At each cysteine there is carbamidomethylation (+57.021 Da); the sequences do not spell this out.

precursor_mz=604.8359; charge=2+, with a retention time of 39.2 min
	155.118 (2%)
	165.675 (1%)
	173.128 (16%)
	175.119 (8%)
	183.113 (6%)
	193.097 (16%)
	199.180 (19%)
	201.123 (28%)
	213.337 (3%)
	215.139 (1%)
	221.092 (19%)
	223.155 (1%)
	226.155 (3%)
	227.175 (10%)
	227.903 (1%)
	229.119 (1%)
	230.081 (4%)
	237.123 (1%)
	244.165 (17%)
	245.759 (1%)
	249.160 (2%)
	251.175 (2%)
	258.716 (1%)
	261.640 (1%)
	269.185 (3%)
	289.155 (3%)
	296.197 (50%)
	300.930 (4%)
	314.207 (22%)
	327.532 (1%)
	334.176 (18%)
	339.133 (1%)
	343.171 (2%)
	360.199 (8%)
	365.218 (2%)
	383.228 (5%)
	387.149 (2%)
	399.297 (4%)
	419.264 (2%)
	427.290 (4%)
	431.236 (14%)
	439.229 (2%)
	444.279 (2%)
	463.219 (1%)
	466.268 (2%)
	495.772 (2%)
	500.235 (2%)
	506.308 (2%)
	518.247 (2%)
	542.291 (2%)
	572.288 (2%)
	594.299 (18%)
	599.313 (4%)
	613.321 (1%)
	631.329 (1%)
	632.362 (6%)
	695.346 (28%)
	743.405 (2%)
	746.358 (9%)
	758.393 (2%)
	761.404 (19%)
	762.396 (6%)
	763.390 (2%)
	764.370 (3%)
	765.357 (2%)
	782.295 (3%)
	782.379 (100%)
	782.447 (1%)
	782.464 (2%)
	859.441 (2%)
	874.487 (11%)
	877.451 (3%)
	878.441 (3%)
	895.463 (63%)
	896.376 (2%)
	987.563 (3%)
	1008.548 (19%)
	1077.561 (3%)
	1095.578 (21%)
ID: ISILSTYAGQR
Conf.: 0.99
Modified residues: none | Molecular formula: C53H89N15O17 | Monoisotopic mass: 1207.6561 Da | Precursor mass error: +1.0 ppm | Share of listed intensity explained: 68% | Backbone bonds with an ion: 9 of 10 | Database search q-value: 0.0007
Labelled peaks:
175.119 y1
360.199 y3
431.236 y4
594.299 y5
695.346 y6
782.379 y7
895.463 y8
1008.548 y9
1095.578 y10
201.123 b2
314.207 b3
427.290 b4
343.171 y3-NH3
764.370 y7-H2O
765.357 y7-NH3
877.451 y8-H2O
878.441 y8-NH3
439.229 y8-H2O^2+
495.772 y9-H2O^2+
1077.561 y10-H2O
183.113 b2-H2O
296.197 b3-H2O
173.128 a2
399.297 a4
199.180 int IL-CO
227.175 int IL

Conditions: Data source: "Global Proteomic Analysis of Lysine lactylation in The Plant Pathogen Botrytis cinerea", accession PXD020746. enzyme=trypsin. These are HCD spectra acquired on Q Exactive HF.